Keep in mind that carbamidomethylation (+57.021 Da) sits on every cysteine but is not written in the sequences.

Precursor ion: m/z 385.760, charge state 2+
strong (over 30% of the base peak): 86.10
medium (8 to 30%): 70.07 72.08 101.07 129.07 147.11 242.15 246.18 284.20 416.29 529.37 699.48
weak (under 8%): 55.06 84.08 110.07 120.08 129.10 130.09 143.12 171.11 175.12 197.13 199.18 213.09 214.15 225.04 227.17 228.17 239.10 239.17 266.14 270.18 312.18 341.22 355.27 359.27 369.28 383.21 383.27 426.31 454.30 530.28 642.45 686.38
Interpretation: AGLLGLVK (prob. 0.99)
Mods: none; Explained intensity: 85%; Bond coverage: 7 of 7
What each peak is: 72.08 Imm-V, 84.08 Imm-K-NH3, 86.10 Imm-L/I, 101.07 a2, 129.07 b2, 129.10 y1-H2O, 130.09 y1-NH3, 143.12 int GL-CO, 147.11 y1, 171.11 int GL, 199.18 int LL-CO, 214.15 a3, 227.17 int LL, 228.17 y2-H2O, 242.15 b3, 246.18 y2, 270.18 int GLV, 284.20 int GLL, 341.22 int GLLG, 359.27 y3, 383.27 int LGLV, 416.29 y4, 529.37 y5, 642.45 y6, 699.48 y7

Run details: The sample analysed here came from Myxococcus xanthus DK 1622. Recorded for this sample: strain: DK1622 derivative. Peptides were generated by digestion with trypsin. Instrument | Q Exactive.